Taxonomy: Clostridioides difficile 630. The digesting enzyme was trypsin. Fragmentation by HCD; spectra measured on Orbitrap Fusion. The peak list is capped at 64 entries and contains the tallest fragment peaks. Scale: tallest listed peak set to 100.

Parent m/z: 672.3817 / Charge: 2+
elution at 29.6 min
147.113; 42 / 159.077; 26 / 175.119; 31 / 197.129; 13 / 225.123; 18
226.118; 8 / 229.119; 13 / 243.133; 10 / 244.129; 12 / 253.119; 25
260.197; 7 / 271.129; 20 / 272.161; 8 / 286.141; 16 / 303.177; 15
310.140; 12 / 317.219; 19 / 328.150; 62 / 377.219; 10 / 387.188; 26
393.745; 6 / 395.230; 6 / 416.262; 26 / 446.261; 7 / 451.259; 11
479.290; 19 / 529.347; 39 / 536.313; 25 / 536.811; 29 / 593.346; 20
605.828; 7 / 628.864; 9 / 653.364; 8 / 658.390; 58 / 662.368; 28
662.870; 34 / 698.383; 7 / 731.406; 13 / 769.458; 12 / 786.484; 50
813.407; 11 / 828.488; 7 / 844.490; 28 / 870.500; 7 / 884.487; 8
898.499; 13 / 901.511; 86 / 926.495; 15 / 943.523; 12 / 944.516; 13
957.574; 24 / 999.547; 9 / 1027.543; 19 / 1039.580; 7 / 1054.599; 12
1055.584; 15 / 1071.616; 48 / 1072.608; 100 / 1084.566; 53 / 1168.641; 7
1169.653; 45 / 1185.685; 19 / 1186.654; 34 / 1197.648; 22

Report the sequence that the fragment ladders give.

In neutral form, the 2+ precursor at m/z 672.3817 has a mass of 1342.749 Da.

The y-ion series, read from the C-terminus, with a start of 19.018 (water plus a proton):
y1 147.113: +128.095 = K
y2 260.197: +113.084 = L/I
y3 317.219: +57.022 = G
y4 446.261: +129.042 = E
y6 731.406: +285.145 = a gap consistent with E + R, or V + W
y7 844.490: +113.084 = L/I
y8 957.574: +113.084 = L/I
y9 1072.608: +115.034 = D
y10 1185.685: +113.077 = L/I
From the final y ion to the whole peptide (MH+): 158.07 = a gap consistent with A + S, or G + T

Start at 1.007 (a proton) and follow the b series from the N-terminus:
b2 159.077: +158.070 = a gap consistent with A + S, or G + T
b3 272.161: +113.084 = L/I
b4 387.188: +115.027 = D
b(n) 769.458: +382.270 = a stretch of undetermined residues
b(n) 898.499: +129.041 = E
b(n) 1027.543: +129.044 = E
b(n) 1084.566: +57.023 = G
b(n) 1197.648: +113.082 = L/I
Taking water and the last b ion from MH+ leaves 128.10 = K

Across the two ladders, b 769.458 to the complement of y 731.406: 156.10 = R

From these steps alone: (158.070 Da)LDLLREEGLK. L stands for leucine or isoleucine, which have the same mass.

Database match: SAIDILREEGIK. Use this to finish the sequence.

SA accounts for the 158.070 gap (calc. 158.069).
The whole peptide comes to 1342.746 Da, against 1342.749 measured.

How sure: very strong
Labelled peaks:
* 147.113 = y1
* 159.077 = b2
* 260.197 = y2
* 272.161 = b3
* 317.219 = y3
* 387.188 = b4
* 446.261 = y4
* 479.290 = y8++
* 593.346 = y10++
* 628.864 = y11++
* 731.406 = y6
* 769.458 = b7
* 844.490 = y7
* 870.500 = a8
* 898.499 = b8
* 957.574 = y8
* 999.547 = a9
* 1027.543 = b9
* 1054.599 = y9-H2O
* 1055.584 = y9-NH3
* 1072.608 = y9
* 1084.566 = b10
* 1169.653 = a11
* 1185.685 = y10
* 1197.648 = b11